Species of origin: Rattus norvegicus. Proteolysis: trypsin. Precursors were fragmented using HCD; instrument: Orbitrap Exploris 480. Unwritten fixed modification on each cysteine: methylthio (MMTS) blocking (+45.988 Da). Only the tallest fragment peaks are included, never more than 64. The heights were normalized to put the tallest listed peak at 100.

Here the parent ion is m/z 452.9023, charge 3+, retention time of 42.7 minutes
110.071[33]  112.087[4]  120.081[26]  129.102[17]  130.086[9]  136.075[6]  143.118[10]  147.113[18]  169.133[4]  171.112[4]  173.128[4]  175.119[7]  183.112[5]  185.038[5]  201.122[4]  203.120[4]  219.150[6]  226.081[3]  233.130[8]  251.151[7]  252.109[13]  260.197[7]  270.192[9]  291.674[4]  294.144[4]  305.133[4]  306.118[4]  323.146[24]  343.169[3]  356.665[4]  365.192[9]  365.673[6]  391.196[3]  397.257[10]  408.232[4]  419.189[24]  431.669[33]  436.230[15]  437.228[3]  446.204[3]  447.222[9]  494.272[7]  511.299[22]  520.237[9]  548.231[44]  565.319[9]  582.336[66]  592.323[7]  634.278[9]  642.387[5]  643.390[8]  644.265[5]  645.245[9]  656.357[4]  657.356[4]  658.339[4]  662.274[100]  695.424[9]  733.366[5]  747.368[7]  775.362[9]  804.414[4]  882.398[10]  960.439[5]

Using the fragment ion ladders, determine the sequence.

In neutral form, the 3+ precursor at m/z 452.9023 has a mass of 1355.685 Da.

The y ladder begins at 19.018 (water plus a proton) and is read from the C-terminus:
y1 147.113: +128.095 = K
y2 260.197: +113.084 = L/I
y3 397.257: +137.060 = H
y4 511.299: +114.042 = N
y5 582.336: +71.037 = A
y6 695.424: +113.088 = L/I
Step from the final y ion to the whole peptide (MH+): 661.27 = a gap, left open

b ions in order from the N-terminus, measured from a proton (1.007):
b2 270.192: +269.185 = maybe L/I + R; order not shown
b3 419.189: +148.997 = C(+45.99)
b4 548.231: +129.042 = E
b5 662.274: +114.043 = N
b6 775.362: +113.088 = L/I
b8 960.439: +185.077 = maybe A + N, or G + Q; order not shown
How far from the last b ion to MH+ minus water? 378.24 = a gap, left open

From these steps alone: (269.185 Da)CENLANHLK. Each L may be isoleucine.

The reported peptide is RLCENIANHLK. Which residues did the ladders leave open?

RL weighs 269.185, for the gap of 269.185.
Calculated mass 1355.680 Da; observed 1355.685 Da.

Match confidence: 99%
Labelled peaks:
* 662.27 = b(5)
* 582.34 = y(5)
* 548.23 = b(4)
* 110.07 = imm H
* 419.19 = b(3)
* 323.15 = internal ANH
* 511.30 = y(4)
* 147.11 = y(1)
* 129.10 = y(1)-H2O
* 436.23 = internal IANH
* 252.11 = internal NH
* 397.26 = y(3)
* 634.28 = a(5)
* 270.19 = b(2)
* 695.42 = y(6)
* 775.36 = b(6)
* 365.19 = internal NHL
* 520.24 = a(4)
* 447.22 = prec-NH3+++
* 130.09 = y(1)-NH3
* 645.25 = b(5)-NH3
* 251.15 = internal HL
* 260.20 = y(2)
* 494.27 = y(4)-NH3
* 747.37 = a(6)
* 960.44 = b(8)
* 644.27 = b(5)-H2O
* 291.67 = y(5)++
* 112.09 = imm R-NH3
* 391.20 = a(3)